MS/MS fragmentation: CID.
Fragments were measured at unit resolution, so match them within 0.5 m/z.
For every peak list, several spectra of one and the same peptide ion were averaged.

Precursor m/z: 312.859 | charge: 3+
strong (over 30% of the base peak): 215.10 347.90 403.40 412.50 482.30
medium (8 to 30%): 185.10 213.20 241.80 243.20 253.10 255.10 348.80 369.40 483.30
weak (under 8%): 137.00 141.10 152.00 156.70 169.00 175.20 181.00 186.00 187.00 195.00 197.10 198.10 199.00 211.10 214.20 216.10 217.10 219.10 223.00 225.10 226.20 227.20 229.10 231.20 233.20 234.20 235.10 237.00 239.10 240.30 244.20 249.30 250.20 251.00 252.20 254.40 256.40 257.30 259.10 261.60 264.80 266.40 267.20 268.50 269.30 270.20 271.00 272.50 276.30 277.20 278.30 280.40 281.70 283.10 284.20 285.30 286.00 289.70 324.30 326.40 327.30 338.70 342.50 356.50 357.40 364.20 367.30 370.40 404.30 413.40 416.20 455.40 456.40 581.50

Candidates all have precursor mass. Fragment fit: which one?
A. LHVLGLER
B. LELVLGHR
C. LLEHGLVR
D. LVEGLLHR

B = LELVLGHR. Matches (b and y ions) = 3 for A, 12 for B, 6 for C and 6 for D.

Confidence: 99%
Fragment assignments:
* 369.40 = y3+ +GHR
* 185.10 = y3++
* 482.30 = y4+ +L
* 241.80 = y4++
* 581.50 = y5+ +V
* 347.90 = y6++ +L
* 412.50 = y7++ +E
* 243.20 = b2+ +LE
* 455.40 = b4+ +LV
* 403.40 = y7-H2O++
* 215.10 = a2+
* 370.40 = y3+ 13C
* 483.30 = y4+ 13C